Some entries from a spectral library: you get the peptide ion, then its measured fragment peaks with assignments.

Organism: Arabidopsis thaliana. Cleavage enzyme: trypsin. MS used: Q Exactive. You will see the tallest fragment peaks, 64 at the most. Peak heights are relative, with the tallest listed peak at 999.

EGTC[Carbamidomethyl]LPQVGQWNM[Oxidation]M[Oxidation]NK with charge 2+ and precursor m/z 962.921
133.043	226 <imm(C(cam))>
226.119	362
246.127	152
261.155	63 <y2>
262.086	101
269.124	152
270.107	125 <b3-H2O>
274.122	114
287.135	190
288.116	87 <b3>
297.192	61
301.097	80 <GTC[Carbamidomethyl]-H2O internal>
305.145	57
312.156	76
319.107	94 <GTC[Carbamidomethyl] internal>
321.119	210
325.187	224 <PQV internal>
339.130	263
356.182	104
357.141	90
369.176	59
384.133	63
402.144	159
403.167	61
408.189	105 <y3>
412.128	143
420.155	78 <a4>
424.219	97
425.204	58
430.139	418 <b4-H2O>
442.230	123
448.150	237 <b4>
452.214	228
470.224	174
491.229	55 <y4-CH4SO>
498.201	58
510.268	78 <PQVGQ internal>
515.229	120
516.215	97
533.239	293 <a5>
543.223	286 <b5-H2O>
555.225	85 <y4>
561.233	199 <b5>
605.271	107 <y5-CH4SO>
650.809	149 <y11-CH4SO²⁺>
669.268	181 <y5>
674.296	57 <y11-NH3²⁺>
682.808	320 <y11²⁺>
683.309	387 <y11²⁺+i>
791.350	110 <y6-CH4SO>
855.347	165 <y6>
885.413	81 <b8>
912.435	92
976.430	387 <y8-CH4SO>
1040.429	504 <y8>
1075.499	141 <y9-CH4SO>
1139.499	197 <y9>
1236.615	241
1283.592	116
1300.611	873 <y11-CH4SO>
1347.589	111 <y11-NH3>
1364.610	894 <y11>
1365.613	999 <y11+i>
1478.701	62
Confidence: 99%

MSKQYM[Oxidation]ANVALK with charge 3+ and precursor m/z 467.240
98.054	53
101.071	41 <imm(Q)>
102.055	56
104.053	796 <imm(M)>
129.066	89
129.102	552 <y1-H2O>
130.087	156 <y1-NH3>
136.076	143 <imm(Y)>
141.102	260
146.063	63
147.076	236
147.113	284 <y1>
169.097	313
175.071	149
175.119	70
186.088	44
191.086	65 <a2>
198.124	40
216.135	188
219.054	96
219.078	46 <b2>
236.034	82
237.908	217
260.196	162 <y2>
270.145	79
285.156	93 <ANV internal>
301.142	78
331.234	154 <y3>
341.156	52
344.194	65 <SKQ internal>
361.171	62
364.026	39
370.706	313
376.192	123
379.711	999
414.229	41
422.140	44
423.230	55
430.302	84 <y4>
458.238	41
475.231	39 <b4>
486.759	38
489.277	118
544.341	38 <y5>
558.327	51
559.323	53
590.326	571
602.836	83 <y11-CH4SO²⁺>
615.384	178 <y6>
634.837	238 <y11²⁺>
643.349	70
661.364	430
698.417	40 <y7-CH4SO>
758.414	381
759.290	44
861.477	66 <y8-CH4SO>
922.437	39
925.479	117 <y8>
989.534	45 <y9-CH4SO>
990.542	59
1009.479	55
1036.492	39
1053.531	93 <y9>
1326.984	41
Confidence: 99%

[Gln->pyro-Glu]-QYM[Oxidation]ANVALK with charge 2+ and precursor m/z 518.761
74.061	75
84.081	205 <imm(K-NH3)>
86.097	147 <imm(L/I)>
98.054	27
107.050	36
129.102	348 <y1-H2O>
130.086	373 <y1-NH3>
136.076	178 <imm(Y)>
147.113	786 <y1>
157.134	32
167.055	73
171.113	26 <VA internal>
186.087	68 <AN internal>
191.085	52 <M[Oxidation]A-CO internal>
214.118	63 <NV internal>
219.079	52 <M[Oxidation]A internal>
230.081	26
242.185	55 <y2-H2O>
247.108	435 <a2>
257.092	91 <b2-H2O>
260.197	400 <y2>
271.166	220
275.102	88 <b2>
285.155	205 <ANV internal>
299.061	212
301.142	26
307.650	46
316.097	44
330.144	77
331.234	440 <y3>
333.122	46 <M[Oxidation]AN internal>
344.975	52
349.713	464 <y7-CH4SO²⁺>
356.193	139 <ANVA internal>
358.139	203 <b3-CH4SO>
373.200	37 <y7-NH3²⁺>
375.163	26
381.713	110 <y7²⁺>
398.239	37 <NVAL internal>
401.181	42
415.036	50
422.138	999 <b3>
430.302	218 <y4>
441.282	29
452.247	27
469.275	43
478.246	42
486.761	407 <parent-CH4SO²⁺>
493.177	97 <b4>
527.318	50 <y5-NH3>
543.220	110 <b5-CH4SO>
544.345	296 <y5>
552.312	32
562.190	49
607.217	89 <b5>
615.382	732 <y6>
625.366	57
626.357	34
642.289	151 <b6-CH4SO>
698.422	82 <y7-CH4SO>
706.285	161 <b6>
713.325	110 <b7-CH4SO>
714.317	33
762.417	93 <y7>
Confidence: 99%

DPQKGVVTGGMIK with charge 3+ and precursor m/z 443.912
101.071	158 <imm(Q)>
104.053	159 <imm(M)>
129.102	333 <y1-H2O>
130.087	158 <y1-NH3>
147.113	307 <y1>
173.128	73 <VT-CO internal>
185.092	230 <a2>
201.123	120 <VT internal>
203.128	75
209.128	82
213.087	99 <b2>
216.098	134 <TGG internal>
226.118	102 <b4-H2O²⁺>
240.134	77
241.658	132
246.090	163 <GGM internal>
257.161	176 <QK internal>
260.196	257 <y2>
271.138	96
281.654	65
291.192	178
294.678	131
299.171	435
299.938	122
303.667	122 <y6²⁺>
317.949	229
319.142	105
326.194	97
331.176	135
347.138	253 <TGGM internal>
348.706	118
354.214	86 <PQK internal>
359.029	76
399.565	79
432.229	71
439.718	104
439.969	102
440.213	112
448.260	162 <y4>
459.548	103
460.218	81
469.239	81 <b4>
478.555	89
491.226	65
495.296	65 <y10²⁺>
505.280	788 <y5>
508.250	80 <b5-H2O>
510.305	130 <PQKGV internal>
511.579	180
517.308	95
526.261	234 <b5>
541.309	99
543.273	72
552.277	144
588.341	113
597.336	140 <a6>
606.328	999 <y6>
608.322	96
622.338	88
625.330	547 <b6>
703.375	92
705.394	188 <y7>
724.404	100 <b7>
743.372	127
Confidence: 99%